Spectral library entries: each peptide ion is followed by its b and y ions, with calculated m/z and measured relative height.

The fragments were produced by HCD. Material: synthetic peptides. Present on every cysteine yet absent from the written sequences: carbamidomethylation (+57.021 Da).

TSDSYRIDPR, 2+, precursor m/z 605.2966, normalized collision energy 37
175.119 181 y1
189.087 5 b2
272.172 999 y2
304.114 4 b3
391.146 10 b4
710.310 42 b6
823.394 13 b7
938.421 481 b8

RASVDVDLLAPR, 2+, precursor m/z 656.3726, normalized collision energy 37
175.119 233 y1
228.146 25 b2
272.172 247 y2
314.674 11 b6^2
315.178 27 b3
343.209 105 y3
372.188 48 b7^2
414.246 54 b4
428.730 28 b8^2
456.293 61 y4
529.273 556 b5
569.377 999 y5
628.341 68 b6
684.404 74 y6
743.368 950 b7
783.472 404 y7
856.452 320 b8
898.499 113 y8
969.536 174 b9
997.568 52 y9
1040.573 206 b10
1084.600 144 y10
1137.626 30 b11
1155.637 203 y11

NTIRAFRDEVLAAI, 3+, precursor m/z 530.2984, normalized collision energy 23
132.102 199 y1
203.139 111 y2
274.176 14 y3
387.260 3 y4
487.762 4 b8^2
552.283 4 b9^2
601.817 47 b10^2
658.359 157 b11^2
693.878 580 b12^2
729.397 999 b13^2
730.398 143 y7
737.922 4 y13^2

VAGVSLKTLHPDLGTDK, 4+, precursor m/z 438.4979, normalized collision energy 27
147.113 40 y1
171.113 74 b2
228.134 24 b3
262.140 10 y2
327.203 3 b4
363.187 4 y3
373.190 273 y7^2
406.900 1 b12^3
408.891 4 y11^3
414.235 3 b5
420.209 18 y4
441.719 26 y8^2
446.586 4 y12^3
463.601 1 b14^3
475.596 97 y13^3
498.261 3 y9^2
503.806 6 b10^2
508.619 58 y14^3
527.626 517 y15^3
533.293 55 y5
548.785 38 y10^2
551.305 999 y16^3
609.846 4 b12^2
612.833 61 y11^2
648.320 29 y6
669.375 32 y12^2
694.898 3 b14^2
712.891 142 y13^2
745.373 126 y7
762.425 22 y14^2
790.936 9 y15^2
869.545 4 b9
882.432 8 y8
995.516 3 y9
1096.563 6 y10

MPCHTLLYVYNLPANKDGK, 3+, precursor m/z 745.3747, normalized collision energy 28
147.113 39 y1
204.134 140 y2
319.161 38 y3
365.198 193 y7^2
370.665 12 b6^2
389.131 38 b3
421.740 56 y8^2
427.207 54 b7^2
447.256 18 y4
478.762 22 y9^2
508.738 138 b8^2
558.272 236 b9^2
560.293 73 y10^2
561.299 46 y5
609.828 45 y11^2
627.238 57 b5
632.336 58 y6
639.804 108 b10^2
691.359 19 y12^2
696.826 148 b11^2
729.389 999 y7
753.368 126 b12^2
842.473 144 y8
853.406 112 b7
923.497 33 y16^2
956.516 154 y9
1003.512 126 y17^2
1015.995 83 b17^2
1016.469 273 b8
1052.038 23 y18^2
1115.538 196 b9
1119.579 144 y10
1278.601 51 b10
1392.644 56 b11
1505.728 18 b12

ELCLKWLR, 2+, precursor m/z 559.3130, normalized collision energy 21
175.119 232 y1
243.134 182 b2
288.203 164 y2
403.165 297 b3
438.250 999 y6^2
474.282 582 y3
494.792 840 y7^2
602.377 442 y4
715.461 452 y5
830.423 91 b6
875.492 427 y6
943.507 110 b7

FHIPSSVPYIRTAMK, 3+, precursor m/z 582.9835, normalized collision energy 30
147.113 97 y1
278.153 27 y2
285.135 999 b2
335.171 9 b6^2
349.190 5 y3
398.219 682 b3
450.238 7 y4
490.273 297 y8^2
539.807 15 y9^2
571.306 8 b10^2
583.324 375 y10^2
606.339 28 y5
626.840 49 y11^2
669.336 57 b6
675.366 919 y12^2
719.423 44 y6
731.908 257 y13^2
735.399 9 b13^2
768.404 47 b7
882.487 61 y7
979.539 815 y8
1078.608 28 y9
1165.640 45 y10
1252.672 64 y11
1349.725 9 y12